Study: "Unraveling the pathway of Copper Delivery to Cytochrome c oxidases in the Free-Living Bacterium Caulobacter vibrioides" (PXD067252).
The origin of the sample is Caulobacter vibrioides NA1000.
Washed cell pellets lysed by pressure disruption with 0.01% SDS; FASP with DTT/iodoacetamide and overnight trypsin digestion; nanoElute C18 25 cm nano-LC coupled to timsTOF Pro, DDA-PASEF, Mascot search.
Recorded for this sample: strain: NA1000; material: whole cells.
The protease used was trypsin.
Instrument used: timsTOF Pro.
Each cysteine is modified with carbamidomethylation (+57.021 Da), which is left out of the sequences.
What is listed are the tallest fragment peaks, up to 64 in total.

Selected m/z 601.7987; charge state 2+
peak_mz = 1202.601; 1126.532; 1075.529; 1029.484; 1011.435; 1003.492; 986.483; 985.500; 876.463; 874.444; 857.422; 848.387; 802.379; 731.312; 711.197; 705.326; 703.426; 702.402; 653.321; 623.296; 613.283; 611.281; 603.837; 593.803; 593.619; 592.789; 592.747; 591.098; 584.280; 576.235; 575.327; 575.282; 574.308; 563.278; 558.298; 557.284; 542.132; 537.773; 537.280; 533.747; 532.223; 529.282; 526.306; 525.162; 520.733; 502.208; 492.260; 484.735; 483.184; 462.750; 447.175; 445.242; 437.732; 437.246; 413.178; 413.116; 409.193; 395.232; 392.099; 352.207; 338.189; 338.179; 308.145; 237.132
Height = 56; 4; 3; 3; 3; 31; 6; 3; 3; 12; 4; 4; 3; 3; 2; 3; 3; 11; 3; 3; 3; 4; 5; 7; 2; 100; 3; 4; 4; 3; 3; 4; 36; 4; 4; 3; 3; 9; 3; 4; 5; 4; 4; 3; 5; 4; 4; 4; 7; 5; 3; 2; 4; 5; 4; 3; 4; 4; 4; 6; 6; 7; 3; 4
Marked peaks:
592.789: precursor-H2O 2+
574.308: y4
1003.492: y8
874.444: y7
702.402: y5
537.773: y9 2+
338.179: y2
483.184: b5-H2O
986.483: y8-NH3
437.246: y3
437.732: y7 2+
848.387: b8-NH3
857.422: y7-NH3
611.281: b6-H2O
237.132: HV internal
557.284: y4-NH3
1011.435: b9-NH3
985.500: y8-H2O
Putative peptide: QAEGDKHVYR
Chance of being right: 99%
Intensity explained: 53% | Bonds covered: 7 of 9 | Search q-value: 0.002 | Organism: Caulobacter vibrioides | Precursor neutral mass: 1201.583 Da